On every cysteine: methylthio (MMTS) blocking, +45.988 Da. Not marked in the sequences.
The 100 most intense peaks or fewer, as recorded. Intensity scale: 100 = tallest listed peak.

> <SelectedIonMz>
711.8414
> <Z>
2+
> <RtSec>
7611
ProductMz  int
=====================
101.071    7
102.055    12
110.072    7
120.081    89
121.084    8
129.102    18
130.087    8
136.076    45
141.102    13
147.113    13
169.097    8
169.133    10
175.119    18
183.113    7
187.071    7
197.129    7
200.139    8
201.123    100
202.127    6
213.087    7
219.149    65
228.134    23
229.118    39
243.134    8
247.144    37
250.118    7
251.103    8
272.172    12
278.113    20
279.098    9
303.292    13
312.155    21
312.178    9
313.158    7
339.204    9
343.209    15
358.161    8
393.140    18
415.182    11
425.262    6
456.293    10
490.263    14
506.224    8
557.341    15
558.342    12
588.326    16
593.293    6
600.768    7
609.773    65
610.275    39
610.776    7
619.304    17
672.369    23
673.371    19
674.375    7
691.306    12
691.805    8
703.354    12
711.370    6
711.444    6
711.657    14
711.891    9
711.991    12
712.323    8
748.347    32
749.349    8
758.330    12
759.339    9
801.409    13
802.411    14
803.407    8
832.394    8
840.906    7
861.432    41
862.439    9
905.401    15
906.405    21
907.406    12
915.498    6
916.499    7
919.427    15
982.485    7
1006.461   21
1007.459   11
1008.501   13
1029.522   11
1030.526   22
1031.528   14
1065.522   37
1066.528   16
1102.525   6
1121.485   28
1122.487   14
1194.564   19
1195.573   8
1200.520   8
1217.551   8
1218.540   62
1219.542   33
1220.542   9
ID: DIEGFLEENQTK - 0.99
Mass error: +0.6 ppm | Intensity explained: 32% | Bond coverage: 8 of 11 | Protein: Microtubule-actin cross-linking factor 1, isoforms 1/2/3/4 (Macf1, Q9QXZ0) | Residues: 3640-3651 | Species: Mus musculus | Order taken from the database: D1-I2, N9-T11
Interpreted peaks: imm Q at 101.07, imm E at 102.06, imm F at 120.08, imm F iso1 at 121.08, y1-H2O at 129.10, y1-NH3 at 130.09, y1 at 147.11, a2 at 201.12, a2 iso1 at 202.13, b2 at 229.12, b3 at 358.16, b4 at 415.18, y4 at 490.26, y5 at 619.30, y6 at 748.35, y6 iso1 at 749.35, y7 at 861.43, y7 iso1 at 862.44, y8 at 1008.50, y9 at 1065.52, y9 iso1 at 1066.53, y10 at 1194.56, y10 iso1 at 1195.57
Likely co-fragmented peptide: AKGEEQDFPVDLEDTIAPR (3+), giving y1 at 175.12, b2 at 200.14, y2 at 272.17, y3 at 343.21, y4 at 456.29, y5 at 557.34, y6 at 672.37, b7 at 758.33, y7 at 801.41, b8 at 905.40, y9 at 1029.52

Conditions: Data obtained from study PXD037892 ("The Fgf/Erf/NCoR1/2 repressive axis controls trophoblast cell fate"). Taxon: Mus musculus. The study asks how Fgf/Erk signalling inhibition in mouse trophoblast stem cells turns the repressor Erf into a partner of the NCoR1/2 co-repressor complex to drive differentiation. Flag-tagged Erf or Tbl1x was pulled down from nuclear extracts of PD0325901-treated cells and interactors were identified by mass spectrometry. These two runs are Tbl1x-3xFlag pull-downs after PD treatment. Sample conditions: strain: TSGFP trophoblast stem cell line; material: trophoblast stem cells; genotype: Tbl1x-3xFlag overexpression; treatment: PD0325901; dose: 3 µM; extract: anti-FLAG co-immunoprecipitation of nuclear extract, on-bead digest; method: Q Exactive HF. Cleavage enzyme: trypsin. For these spectra the fragmentation method was HCD.